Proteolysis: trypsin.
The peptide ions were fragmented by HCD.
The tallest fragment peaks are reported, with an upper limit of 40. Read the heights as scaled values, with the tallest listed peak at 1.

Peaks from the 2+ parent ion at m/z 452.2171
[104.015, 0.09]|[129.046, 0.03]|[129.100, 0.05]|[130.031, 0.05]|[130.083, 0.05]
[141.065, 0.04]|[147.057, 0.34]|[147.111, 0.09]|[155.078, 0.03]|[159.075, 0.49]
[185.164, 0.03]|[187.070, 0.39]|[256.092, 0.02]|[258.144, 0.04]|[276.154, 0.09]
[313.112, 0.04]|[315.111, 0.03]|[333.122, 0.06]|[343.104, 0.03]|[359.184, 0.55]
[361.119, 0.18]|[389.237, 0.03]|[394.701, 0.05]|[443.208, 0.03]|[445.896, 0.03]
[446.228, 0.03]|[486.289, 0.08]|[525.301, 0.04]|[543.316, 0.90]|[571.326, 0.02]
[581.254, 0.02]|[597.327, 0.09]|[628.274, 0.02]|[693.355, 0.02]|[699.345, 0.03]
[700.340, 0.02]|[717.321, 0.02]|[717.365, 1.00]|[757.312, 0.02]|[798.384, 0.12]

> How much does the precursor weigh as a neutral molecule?
The value is 902.420 Da, the product of (m/z − 1.00728) and 2.

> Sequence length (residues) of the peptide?
8 amino acid residues.

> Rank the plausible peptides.
DAC(+71.04)GPLEK - 90%

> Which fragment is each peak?
147.111 -> y1, 276.154 -> y2, 389.237 -> y3, 486.289 -> y4, 543.316 -> y5, 717.365 -> y6, 359.184 -> y6^2+, 394.701 -> y7^2+, 187.070 -> b2, 361.119 -> b3, 628.274 -> b6, 757.312 -> b7, 258.144 -> y2-18, 525.301 -> y5-18, 699.345 -> y6-18, 700.340 -> y6-17, 343.104 -> b3-18, 159.075 -> a2, 333.122 -> a3, 443.208 -> p-18^2+

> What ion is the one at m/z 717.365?
m/z: 717.365 | Ion: y6 | Description: the last 6 residues (CGPLEK), charge 1+

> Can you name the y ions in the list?
y1, y2, y3, y4, y5, y6 and y7.